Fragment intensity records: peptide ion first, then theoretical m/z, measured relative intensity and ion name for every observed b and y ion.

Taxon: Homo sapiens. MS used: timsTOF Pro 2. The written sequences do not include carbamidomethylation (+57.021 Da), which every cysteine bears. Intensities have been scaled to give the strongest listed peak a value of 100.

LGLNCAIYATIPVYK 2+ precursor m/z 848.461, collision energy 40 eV
310.176 : 95 (y2)
506.297 : 100 (y4)
619.381 : 50 (y5)
791.466 : 68 (y7)
954.529 : 40 (y8)
1138.651 : 27 (y10)
1190.624 : 16 (b11)

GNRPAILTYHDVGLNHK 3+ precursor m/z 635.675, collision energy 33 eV
284.172 : 45 (y2)
328.173 : 54 (b3)
361.719 : 27 (b7++)
398.215 : 89 (y3)
412.243 : 42 (b8++)
460.241 : 45 (y8++)
493.775 : 97 (b9++)
496.263 : 39 (b5)
511.299 : 21 (y4)
541.773 : 62 (y9++)
562.304 : 24 (b10++)
568.320 : 22 (y5)
592.296 : 48 (y10++)
609.347 : 55 (b6)
619.817 : 100 (b11++)
648.838 : 24 (y11++)
667.389 : 44 (y6)
669.352 : 88 (b12++)
697.862 : 25 (b13++)
722.431 : 45 (b7)
754.404 : 31 (b14++)
782.416 : 49 (y7)
811.426 : 59 (b15++)
823.478 : 50 (b8)
879.955 : 10 (b16++)
919.474 : 47 (y8)
986.542 : 28 (b9)
1082.538 : 11 (y9)
1183.585 : 66 (y10)
1337.696 : 21 (b12)

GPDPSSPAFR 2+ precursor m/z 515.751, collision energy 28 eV
270.108 : 14 (b3)
322.187 : 1 (y2)
367.161 : 4 (b4)
393.224 : 7 (y3)
454.193 : 6 (b5)
490.277 : 22 (y4)
541.225 : 5 (b6)
577.309 : 16 (y5)
664.341 : 23 (y6)
709.315 : 4 (b8)
761.394 : 100 (y7)
876.421 : 9 (y8)